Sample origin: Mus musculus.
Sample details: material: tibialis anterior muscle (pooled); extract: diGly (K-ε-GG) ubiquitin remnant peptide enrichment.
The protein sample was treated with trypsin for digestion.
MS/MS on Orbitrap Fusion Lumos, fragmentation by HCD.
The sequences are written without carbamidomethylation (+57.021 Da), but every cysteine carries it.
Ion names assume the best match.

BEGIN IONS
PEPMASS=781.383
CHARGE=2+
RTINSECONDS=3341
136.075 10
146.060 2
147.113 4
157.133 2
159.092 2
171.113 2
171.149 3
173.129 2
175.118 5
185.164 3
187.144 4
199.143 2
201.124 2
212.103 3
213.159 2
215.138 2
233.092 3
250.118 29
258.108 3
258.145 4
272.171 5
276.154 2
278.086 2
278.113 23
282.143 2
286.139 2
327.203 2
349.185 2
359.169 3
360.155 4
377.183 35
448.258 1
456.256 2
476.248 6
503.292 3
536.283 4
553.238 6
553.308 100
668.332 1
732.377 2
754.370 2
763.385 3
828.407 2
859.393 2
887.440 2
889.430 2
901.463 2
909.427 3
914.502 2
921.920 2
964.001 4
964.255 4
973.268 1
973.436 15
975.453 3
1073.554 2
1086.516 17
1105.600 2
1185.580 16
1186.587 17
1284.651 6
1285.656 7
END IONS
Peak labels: y1 175.118; y2 272.171; y4 456.256; y5 553.308; y6 668.332; y8 973.436; y9 1086.516; y10 1185.580; y11 1284.651; b2 278.113; b3 377.183; b4 476.248; y5-NH3 536.283; b3-H2O 359.169; b3-NH3 360.155; a2 250.118; a3 349.185; internal VV-CO 171.149; internal LS-CO 173.129; internal VL-CO 185.164; internal VV 199.143; internal LS 201.124; internal VL 213.159; internal PPS 282.143; imm Y 136.075; imm W 159.092; y10 isotope 1186.587; y11 isotope 1285.656
Putative peptide: NYVVLSW[Dioxidation]DPPSPR
Confidence: 90%
Chemical formula: C71H104N18O22
From protein: Myomesin 2 (Myom2, Q14BI5)
Protein positions: 525-537
Precursor neutral mass: 1560.751 Da
Residues whose order the peaks leave open: N1-Y2, S6-W7, P10-S11